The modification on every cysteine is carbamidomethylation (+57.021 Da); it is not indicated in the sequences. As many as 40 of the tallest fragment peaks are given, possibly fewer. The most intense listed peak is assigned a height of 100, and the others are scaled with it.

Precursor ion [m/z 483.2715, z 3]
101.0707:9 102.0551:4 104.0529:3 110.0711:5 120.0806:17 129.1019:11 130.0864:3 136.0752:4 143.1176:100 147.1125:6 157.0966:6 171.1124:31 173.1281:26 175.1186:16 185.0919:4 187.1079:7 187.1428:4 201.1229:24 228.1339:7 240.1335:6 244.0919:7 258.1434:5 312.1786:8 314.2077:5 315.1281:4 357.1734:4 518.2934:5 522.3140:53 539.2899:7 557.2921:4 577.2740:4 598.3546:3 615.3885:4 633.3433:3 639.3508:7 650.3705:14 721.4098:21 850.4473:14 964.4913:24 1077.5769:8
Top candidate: AVSLLNEAQPLHR
How sure: 99%
Modified residues: none
Calculated monoisotopic mass: 1446.7943 Da
Matched intensity: 85%
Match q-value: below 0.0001
Fragment ions:
101.0707 → imm(Q)
102.0551 → imm(E)
110.0711 → imm(H)
143.1176 → a_2
171.1124 → b_2
173.1281 → internal SL-CO
175.1186 → y_1
187.1079 → internal VS
201.1229 → internal SL
228.1339 → internal LN
240.1335 → b_3-H2O
244.0919 → internal NE
258.1434 → b_3
312.1786 → y_2
314.2077 → internal SLL
315.1281 → internal NEA
357.1734 → internal LNE
522.3140 → y_4
539.2899 → y_9++
598.3546 → b_6
633.3433 → y_5-NH3
639.3508 → y_11++
650.3705 → y_5
721.4098 → y_6
850.4473 → y_7
964.4913 → y_8
1077.5769 → y_9

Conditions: The enzyme used for digestion was trypsin. The mass spectrometer used was Orbitrap Exploris 480, with HCD as the fragmentation method.